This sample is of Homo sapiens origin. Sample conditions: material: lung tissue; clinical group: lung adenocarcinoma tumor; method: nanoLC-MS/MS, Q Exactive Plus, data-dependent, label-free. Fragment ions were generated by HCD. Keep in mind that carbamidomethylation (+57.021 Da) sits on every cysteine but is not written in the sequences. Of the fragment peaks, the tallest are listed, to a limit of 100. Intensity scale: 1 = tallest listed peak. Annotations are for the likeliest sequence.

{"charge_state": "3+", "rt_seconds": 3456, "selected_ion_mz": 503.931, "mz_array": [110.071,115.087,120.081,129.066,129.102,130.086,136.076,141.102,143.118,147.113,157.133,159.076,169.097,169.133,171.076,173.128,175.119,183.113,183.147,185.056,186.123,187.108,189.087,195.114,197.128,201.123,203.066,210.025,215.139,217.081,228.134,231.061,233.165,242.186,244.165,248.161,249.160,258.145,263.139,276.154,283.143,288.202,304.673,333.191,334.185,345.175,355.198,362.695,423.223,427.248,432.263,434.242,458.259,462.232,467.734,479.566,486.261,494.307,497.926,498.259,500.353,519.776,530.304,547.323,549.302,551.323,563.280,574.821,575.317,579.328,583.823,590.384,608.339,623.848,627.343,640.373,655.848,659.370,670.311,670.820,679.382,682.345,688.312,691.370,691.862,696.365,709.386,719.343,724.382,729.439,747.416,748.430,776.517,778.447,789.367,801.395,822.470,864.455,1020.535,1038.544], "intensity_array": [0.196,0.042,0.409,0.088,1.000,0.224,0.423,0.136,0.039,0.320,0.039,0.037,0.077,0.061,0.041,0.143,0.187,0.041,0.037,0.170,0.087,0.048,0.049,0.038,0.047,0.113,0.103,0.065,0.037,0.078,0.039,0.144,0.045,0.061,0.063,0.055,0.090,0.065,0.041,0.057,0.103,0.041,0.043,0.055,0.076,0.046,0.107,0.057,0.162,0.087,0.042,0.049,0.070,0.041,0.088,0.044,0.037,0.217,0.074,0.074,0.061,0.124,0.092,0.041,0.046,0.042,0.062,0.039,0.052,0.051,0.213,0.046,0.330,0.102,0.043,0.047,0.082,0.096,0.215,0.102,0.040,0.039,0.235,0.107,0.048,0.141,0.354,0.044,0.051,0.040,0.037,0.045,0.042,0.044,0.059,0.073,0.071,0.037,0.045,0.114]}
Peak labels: y1-H2O (129.102) | imm F (120.081) | y6 (709.386) | y5 (608.339) | y1 (147.113) | b6 (688.312) | y1-NH3 (130.086) | y10^2 (583.823) | y3 (423.223) | b2 (231.061) | y9^2 (519.776) | y9 (1038.544) | y6-H2O (691.370) | y6^2 (355.198) | a2 (203.066) | y11^3 (427.248) | prec-NH3^3 (498.259) | prec-H2O^3 (497.926) | b7 (801.395) | y7 (822.470) | int. LKSE (458.259) | y2-H2O (258.145) | y2 (276.154) | int. GKF (333.191) | int. TGKF (434.242) | int. KSE (345.175) | y9-H2O (1020.535) | y5^2 (304.673) | y4 (551.323) | int. GKFE (462.232) | y10-H2O^2 (574.821) | b12^2 (682.345)
Shortlist: {"DDLKSELTGKFEK": "near certain"}
PTMs: none | Monoisotopic mass: 1508.7722 Da | Organism: Homo sapiens | Precursor neutral mass: 1508.771 Da | Order taken from the database: S5-E6